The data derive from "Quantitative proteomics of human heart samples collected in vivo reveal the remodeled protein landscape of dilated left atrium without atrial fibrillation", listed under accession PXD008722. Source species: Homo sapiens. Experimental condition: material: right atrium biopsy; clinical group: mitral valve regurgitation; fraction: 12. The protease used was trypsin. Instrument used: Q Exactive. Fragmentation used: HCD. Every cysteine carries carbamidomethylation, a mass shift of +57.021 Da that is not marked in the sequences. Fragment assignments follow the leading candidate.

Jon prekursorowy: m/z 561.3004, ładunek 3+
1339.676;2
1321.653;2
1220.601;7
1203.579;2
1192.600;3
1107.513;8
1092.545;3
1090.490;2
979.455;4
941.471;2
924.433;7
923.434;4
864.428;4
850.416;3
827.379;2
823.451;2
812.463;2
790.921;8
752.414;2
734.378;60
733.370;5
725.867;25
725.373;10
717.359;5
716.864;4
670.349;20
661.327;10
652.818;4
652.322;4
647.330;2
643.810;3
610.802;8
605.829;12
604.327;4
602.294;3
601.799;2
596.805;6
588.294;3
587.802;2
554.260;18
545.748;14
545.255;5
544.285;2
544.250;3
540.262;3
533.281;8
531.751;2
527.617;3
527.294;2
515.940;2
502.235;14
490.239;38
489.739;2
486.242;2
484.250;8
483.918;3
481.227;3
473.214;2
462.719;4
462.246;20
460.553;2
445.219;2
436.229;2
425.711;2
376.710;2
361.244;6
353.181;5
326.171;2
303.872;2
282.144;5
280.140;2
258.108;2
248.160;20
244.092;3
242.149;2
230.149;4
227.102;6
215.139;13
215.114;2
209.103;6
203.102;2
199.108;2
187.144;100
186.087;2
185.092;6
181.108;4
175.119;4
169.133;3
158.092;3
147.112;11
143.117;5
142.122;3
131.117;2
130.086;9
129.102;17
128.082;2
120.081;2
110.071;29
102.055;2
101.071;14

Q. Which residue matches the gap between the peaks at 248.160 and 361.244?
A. The difference is 113.084, which corresponds to leucine or isoleucine (L/I), residue mass 113.084.

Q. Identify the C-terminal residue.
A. Lysine [K].

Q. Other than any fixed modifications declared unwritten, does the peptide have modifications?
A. None to report.

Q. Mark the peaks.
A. 147.112 [y1], 248.160 [y2], 361.244 [y3], 604.327 [y5], 733.370 [y6], 941.471 [y8], 605.829 [y10²⁺], 670.349 [y11²⁺], 734.378 [y12²⁺], 790.921 [y13²⁺], 527.617 [y13³⁺], 215.139 [b2], 812.463 [b7], 1192.600 [b10], 596.805 [b10²⁺], 1321.653 [b11], 661.327 [b11²⁺], 129.102 [y1-H2O], 130.086 [y1-NH3], 230.149 [y2-H2O], 924.433 [y8-NH3], 462.719 [y8-NH3²⁺], 725.373 [y12-H2O²⁺], 725.867 [y12-NH3²⁺], 326.171 [b3-NH3], 587.802 [b10-H2O²⁺], 588.294 [b10-NH3²⁺], 652.322 [b11-H2O²⁺], 652.818 [b11-NH3²⁺], 187.144 [a2], 181.108 [int AH-CO], 209.103 [int AH], 242.149 [int LQ], 244.092 [int EN], 258.108 [int QE], 527.294 [int QELR], 101.071 [imm(Q)], 102.055 [imm(E)], 110.071 [imm(H)]

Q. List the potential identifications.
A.
  TLQELRAHENEITK | 0.99